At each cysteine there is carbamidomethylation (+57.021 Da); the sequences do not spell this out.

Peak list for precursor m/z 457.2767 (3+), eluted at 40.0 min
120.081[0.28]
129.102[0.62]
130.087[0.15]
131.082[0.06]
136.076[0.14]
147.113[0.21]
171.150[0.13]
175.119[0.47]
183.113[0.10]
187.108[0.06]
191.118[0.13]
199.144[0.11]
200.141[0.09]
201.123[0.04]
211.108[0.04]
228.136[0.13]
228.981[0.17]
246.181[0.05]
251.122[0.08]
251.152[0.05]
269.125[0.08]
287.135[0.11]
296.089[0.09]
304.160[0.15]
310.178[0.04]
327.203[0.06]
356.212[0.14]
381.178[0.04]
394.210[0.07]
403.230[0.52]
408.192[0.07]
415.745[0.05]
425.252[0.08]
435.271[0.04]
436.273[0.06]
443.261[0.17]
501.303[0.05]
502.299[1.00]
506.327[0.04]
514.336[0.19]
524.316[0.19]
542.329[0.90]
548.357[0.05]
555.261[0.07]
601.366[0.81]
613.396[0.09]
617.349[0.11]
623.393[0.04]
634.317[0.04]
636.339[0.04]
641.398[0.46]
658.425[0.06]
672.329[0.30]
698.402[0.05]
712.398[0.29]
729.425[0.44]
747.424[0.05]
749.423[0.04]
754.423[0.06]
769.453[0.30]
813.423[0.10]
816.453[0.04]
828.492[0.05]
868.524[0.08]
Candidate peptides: {"KGGLSVVQVVVER": "99%"}
Mods: none | Elemental formula: C60H108N18O18 | Calculated monoisotopic mass: 1368.8089 Da | Error: -0.5 ppm | Intensity explained: 65% | Backbone bonds with an ion: 8 of 12 | Order taken from the database: K1-S5
Fragment matches:
175.119	y(1)
304.160	y(2)
403.230	y(3)
502.299	y(4)
601.366	y(5)
729.425	y(6)
828.492	y(7)
443.261	b(5)
542.329	b(6)
641.398	b(7)
769.453	b(8)
868.524	b(9)
287.135	y(2)-NH3
712.398	y(6)-NH3
356.212	y(6)-H2O++
425.252	b(5)-H2O
524.316	b(6)-H2O
623.393	b(7)-H2O
514.336	a(6)
171.150	VV-CO internal
183.113	LS-H2O internal
187.108	SV internal
199.144	VV internal
200.141	VQ-CO internal
201.123	LS internal
228.136	VQ internal
327.203	VVQ internal

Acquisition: Conditions of this sample: organism: Metallosphaera javensis and Candidatus Micrarchaeota ARM-1; material: whole cells; treatment: co-culture with symbiont ARM-1. Enzyme: trypsin. Instrument: Orbitrap Exploris 480, HCD.